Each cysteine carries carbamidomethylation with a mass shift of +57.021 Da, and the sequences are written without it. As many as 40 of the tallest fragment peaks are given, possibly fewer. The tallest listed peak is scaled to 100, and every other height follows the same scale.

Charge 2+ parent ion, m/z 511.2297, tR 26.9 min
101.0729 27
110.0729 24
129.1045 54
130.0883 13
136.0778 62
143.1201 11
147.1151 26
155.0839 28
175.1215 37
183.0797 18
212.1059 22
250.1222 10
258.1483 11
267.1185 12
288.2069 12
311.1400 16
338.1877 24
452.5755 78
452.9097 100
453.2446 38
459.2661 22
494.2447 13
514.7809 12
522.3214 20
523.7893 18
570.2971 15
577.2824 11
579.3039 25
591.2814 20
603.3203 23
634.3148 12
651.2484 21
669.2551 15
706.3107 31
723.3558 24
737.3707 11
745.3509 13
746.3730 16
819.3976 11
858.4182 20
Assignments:
175.1215 → y1
591.2814 → y5
706.3107 → y6
819.3976 → y7
Suggested sequence: SDIDEATDR
Confidence in the match: 70%
Precursor neutral mass: 1020.445 Da

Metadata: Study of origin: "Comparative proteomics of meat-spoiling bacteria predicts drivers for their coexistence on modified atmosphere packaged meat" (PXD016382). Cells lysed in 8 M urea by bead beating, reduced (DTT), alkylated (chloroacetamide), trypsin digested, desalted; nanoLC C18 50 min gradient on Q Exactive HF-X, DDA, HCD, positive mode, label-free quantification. Recorded for this sample: material: bacterial cells; medium: meat simulation medium; time: exponential growth phase. Protease used: trypsin. Peptides were fragmented with HCD and the spectra were recorded on Q Exactive HF-X.